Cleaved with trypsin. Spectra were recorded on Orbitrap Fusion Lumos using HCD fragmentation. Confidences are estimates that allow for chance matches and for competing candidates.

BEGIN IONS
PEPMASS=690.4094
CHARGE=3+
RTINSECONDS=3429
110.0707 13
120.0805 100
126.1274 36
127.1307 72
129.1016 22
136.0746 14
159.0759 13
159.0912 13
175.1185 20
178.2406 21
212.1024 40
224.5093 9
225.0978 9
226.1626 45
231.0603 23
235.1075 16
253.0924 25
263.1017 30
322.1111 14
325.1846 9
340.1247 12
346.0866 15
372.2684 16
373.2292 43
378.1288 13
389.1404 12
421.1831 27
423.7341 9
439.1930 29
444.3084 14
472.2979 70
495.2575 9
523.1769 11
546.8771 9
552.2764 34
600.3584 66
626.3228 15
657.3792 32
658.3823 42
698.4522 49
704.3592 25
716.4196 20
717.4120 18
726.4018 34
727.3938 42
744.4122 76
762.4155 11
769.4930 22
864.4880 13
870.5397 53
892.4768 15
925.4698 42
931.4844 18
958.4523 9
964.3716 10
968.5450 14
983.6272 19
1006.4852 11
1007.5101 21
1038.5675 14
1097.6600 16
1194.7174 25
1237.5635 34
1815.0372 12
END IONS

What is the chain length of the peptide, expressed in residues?
It has 19 residues.

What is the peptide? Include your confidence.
{"DHSVIPLLPNITAPTLVLR": "99%"}

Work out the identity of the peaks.
y1 at 175.1185, y6 at 698.4522, y7 at 769.4930, y8 at 870.5397, y9 at 983.6272, y10 at 1097.6600, y11 at 1194.7174, b2 at 253.0924, b3 at 340.1247, b4 at 439.1930, b5 at 552.2764, b7 at 762.4155, b3-18 at 322.1111, b4-18 at 421.1831, b14-17(2+) at 726.4018, a2 at 225.0978, int. LPN at 325.1846, immonium H at 110.0707

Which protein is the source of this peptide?
Proline iminopeptidase (KCV87_06610, A0AA45L9W7), residues 226 to 244.

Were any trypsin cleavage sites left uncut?
None.